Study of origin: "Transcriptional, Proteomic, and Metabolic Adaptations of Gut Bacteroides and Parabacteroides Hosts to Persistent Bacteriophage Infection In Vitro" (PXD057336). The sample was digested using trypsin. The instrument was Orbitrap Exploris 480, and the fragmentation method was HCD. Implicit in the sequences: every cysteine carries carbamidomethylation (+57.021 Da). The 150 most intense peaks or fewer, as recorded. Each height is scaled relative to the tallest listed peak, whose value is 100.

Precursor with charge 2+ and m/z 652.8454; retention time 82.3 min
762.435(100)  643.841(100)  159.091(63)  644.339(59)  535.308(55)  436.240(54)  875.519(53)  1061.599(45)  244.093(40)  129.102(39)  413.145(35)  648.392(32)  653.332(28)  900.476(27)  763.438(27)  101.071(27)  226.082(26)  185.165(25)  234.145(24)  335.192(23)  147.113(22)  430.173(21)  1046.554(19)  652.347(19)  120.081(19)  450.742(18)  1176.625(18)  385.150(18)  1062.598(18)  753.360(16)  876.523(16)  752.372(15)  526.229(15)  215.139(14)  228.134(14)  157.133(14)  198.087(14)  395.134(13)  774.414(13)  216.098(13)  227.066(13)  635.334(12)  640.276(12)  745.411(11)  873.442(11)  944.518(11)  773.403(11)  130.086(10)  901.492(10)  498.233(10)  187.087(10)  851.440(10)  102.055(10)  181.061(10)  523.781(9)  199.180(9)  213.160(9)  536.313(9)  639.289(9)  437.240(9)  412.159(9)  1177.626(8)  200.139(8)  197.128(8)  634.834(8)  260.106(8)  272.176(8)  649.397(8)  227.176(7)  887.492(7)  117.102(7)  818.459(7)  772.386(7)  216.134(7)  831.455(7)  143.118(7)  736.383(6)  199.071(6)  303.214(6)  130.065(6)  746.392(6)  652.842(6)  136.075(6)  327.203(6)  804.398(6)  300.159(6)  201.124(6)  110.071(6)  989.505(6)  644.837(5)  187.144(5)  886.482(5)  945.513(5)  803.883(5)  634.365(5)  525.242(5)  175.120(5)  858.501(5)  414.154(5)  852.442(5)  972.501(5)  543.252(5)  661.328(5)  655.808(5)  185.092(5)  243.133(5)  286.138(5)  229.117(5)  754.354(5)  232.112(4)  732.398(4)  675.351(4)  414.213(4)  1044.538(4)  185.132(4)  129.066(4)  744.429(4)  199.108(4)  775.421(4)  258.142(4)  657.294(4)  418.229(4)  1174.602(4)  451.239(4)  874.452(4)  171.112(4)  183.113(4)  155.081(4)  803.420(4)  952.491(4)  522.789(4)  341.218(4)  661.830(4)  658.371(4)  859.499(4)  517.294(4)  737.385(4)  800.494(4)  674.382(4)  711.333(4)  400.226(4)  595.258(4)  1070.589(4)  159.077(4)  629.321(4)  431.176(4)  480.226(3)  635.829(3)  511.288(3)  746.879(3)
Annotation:
147.113 → y1
234.145 → y2
335.192 → y3
436.240 → y4
535.308 → y5
648.392 → y6
762.435 → y7
875.519 → y8
1061.599 → y9
1176.625 → y10
244.093 → b2
430.173 → b3
543.252 → b4
657.294 → b5
129.102 → y1-H2O
130.086 → y1-NH3
216.134 → y2-H2O
418.229 → y4-H2O
517.294 → y5-H2O
744.429 → y7-H2O
745.411 → y7-NH3
522.789 → y9-NH3++
226.082 → b2-H2O
227.066 → b2-NH3
412.159 → b3-H2O
413.145 → b3-NH3
525.242 → b4-H2O
526.229 → b4-NH3
639.289 → b5-H2O
640.276 → b5-NH3
752.372 → b6-H2O
753.360 → b6-NH3
851.440 → b7-H2O
952.491 → b8-H2O
101.071 → a1
216.098 → a2
643.841 → p-H2O++
652.842 → p++
183.113 → int(VT-H2O)
185.165 → int(IV-CO)
200.139 → int(LN-CO)
201.124 → int(VT)
213.160 → int(IV)
228.134 → int(LN)
327.203 → int(NIV)
341.218 → int(LNI)
414.213 → int(WLN)
159.091 → W immonium
431.176 → b3 M+1
437.240 → y4 M+1
536.313 → y5 M+1
644.339 → p-H2O++ M+1
644.837 → p-H2O++ M+2
649.397 → y6 M+1
763.438 → y7 M+1
852.442 → b7-H2O M+1
876.523 → y8 M+1
1062.598 → y9 M+1
1177.626 → y10 M+1
Proposed sequence: QDWLNIVTTSK - confident
Modified residues: none | Elemental formula: C58H93N15O19 | Precursor mass error: -0.7 ppm | Intensity explained: 64% | Bond coverage: 10 of 10 | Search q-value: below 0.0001 | Observed mass: 1303.676 Da
Probably co-isolated: FGGKLEAAIGIPEEELRK/3 at m/z 653.03, with y2 303.214, y5 674.382, b8 774.414, y6 803.420, b9 887.492, y7 900.476, b10 944.518, y9 1070.589